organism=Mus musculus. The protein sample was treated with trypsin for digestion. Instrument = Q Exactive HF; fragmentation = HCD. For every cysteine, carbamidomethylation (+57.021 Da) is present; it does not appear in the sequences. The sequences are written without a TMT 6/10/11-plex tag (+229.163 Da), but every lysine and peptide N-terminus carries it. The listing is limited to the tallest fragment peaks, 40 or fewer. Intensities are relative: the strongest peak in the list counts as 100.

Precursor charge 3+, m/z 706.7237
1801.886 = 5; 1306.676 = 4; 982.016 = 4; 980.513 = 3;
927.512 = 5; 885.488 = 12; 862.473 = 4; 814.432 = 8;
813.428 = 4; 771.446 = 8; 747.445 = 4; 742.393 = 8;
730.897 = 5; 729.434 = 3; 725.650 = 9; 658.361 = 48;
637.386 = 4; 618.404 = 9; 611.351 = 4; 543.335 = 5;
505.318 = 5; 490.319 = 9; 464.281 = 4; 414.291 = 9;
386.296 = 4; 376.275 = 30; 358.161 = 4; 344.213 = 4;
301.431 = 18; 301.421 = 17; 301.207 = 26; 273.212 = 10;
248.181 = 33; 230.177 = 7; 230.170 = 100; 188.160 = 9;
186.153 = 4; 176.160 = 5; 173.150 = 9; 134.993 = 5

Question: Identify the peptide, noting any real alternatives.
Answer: {"AIEDLNQSRDELEK": "99%"}

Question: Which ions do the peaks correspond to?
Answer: 376.275 (y1), 505.318 (y2), 618.404 (y3), 747.445 (y4), 862.473 (y5), 730.897 (y10++), 301.207 (b1), 414.291 (b2), 543.335 (b3), 658.361 (b4), 771.446 (b5), 885.488 (b6), 729.434 (y4-H2O), 273.212 (a1), 386.296 (a2), 358.161 (int IED), 230.170 (intact tag)

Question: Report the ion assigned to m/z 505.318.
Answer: The identity of the m/z 505.318 peak is y2: the last 2 residues (EK), charge 1+.